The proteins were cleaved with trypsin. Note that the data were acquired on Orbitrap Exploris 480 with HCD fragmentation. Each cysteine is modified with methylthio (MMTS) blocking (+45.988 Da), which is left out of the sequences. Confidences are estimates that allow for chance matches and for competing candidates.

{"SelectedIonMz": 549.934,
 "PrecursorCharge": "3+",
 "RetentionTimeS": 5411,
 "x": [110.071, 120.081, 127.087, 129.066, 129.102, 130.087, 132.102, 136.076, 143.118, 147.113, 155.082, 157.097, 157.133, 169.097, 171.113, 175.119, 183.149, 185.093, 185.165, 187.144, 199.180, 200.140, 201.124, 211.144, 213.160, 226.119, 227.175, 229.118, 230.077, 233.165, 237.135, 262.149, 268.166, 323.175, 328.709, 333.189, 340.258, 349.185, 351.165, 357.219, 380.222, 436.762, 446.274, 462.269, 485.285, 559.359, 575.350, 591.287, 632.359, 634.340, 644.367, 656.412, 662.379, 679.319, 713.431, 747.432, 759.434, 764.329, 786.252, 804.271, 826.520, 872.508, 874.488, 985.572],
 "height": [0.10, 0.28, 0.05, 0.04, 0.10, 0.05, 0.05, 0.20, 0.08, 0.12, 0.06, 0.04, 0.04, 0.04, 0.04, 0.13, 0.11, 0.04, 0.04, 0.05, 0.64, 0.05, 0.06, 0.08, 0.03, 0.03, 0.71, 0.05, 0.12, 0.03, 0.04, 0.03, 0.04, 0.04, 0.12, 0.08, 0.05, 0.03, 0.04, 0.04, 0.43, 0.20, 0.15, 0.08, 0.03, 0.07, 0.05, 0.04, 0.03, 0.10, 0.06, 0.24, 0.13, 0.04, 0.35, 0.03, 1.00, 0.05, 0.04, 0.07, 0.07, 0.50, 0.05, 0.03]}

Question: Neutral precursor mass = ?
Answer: Evaluating 3 × (m/z − 1.00728) gives 1646.780 Da.

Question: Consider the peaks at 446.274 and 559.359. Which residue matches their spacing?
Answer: The gap equals 113.085 and corresponds to leucine or isoleucine (L/I), which has a residue mass of 113.084.

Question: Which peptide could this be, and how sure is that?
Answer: NDSPCGTTIGPILASR
ID confidence: 99%

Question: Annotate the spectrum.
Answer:
y1 175.12
b2 230.08
y2 262.15
y6++ 328.71
y3 333.19
y7++ 357.22
y4 446.27
y5 559.36
y6 656.41
y7 713.43
b8-H2O 804.27
y8 826.52
Likely interfering peptide: LILPSIISSR, 2+, precursor 549.85. Ions: b2 227.18, b3 340.26, y3 349.19, y4 462.27, y5 575.35, y7 759.43